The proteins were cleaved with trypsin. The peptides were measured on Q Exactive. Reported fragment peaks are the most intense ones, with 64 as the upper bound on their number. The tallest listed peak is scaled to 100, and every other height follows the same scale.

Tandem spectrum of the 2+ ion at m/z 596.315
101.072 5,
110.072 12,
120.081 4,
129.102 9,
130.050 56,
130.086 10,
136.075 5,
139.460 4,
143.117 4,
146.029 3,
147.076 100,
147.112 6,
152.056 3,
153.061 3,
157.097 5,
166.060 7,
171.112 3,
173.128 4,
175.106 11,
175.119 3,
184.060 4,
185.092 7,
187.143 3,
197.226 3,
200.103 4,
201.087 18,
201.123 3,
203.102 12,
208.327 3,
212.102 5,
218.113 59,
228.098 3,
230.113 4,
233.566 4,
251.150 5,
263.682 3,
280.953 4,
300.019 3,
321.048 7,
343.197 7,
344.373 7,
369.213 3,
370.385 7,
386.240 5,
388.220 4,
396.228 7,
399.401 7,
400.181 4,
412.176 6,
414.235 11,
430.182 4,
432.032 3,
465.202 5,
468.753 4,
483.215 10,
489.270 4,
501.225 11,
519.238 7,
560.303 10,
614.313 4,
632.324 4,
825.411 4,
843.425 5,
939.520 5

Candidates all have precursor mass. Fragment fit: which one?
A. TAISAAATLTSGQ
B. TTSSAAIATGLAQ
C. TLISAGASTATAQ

Answer: B
Ion types: b and y; matched: 1 for A, 8 for B and 2 for C.

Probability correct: 99%
Labelled peaks:
y1+: 147.076
y2+: 218.113
y4+: 388.220
y5+: 489.270
y6+: 560.303
b2+: 203.102
b6+: 519.238
b7+: 632.324
y1-NH3+: 130.050
y2-H2O+: 200.103
y2-NH3+: 201.087
b2-H2O+: 185.092
b6-H2O+: 501.225
b7-H2O+: 614.313
b10-H2O+: 843.425
a2+: 175.106
GL-CO internal: 143.117
GL internal: 171.112
SAA-H2O internal: 212.102
SAA internal: 230.113
SAAI internal: 343.197
immonium Q: 101.072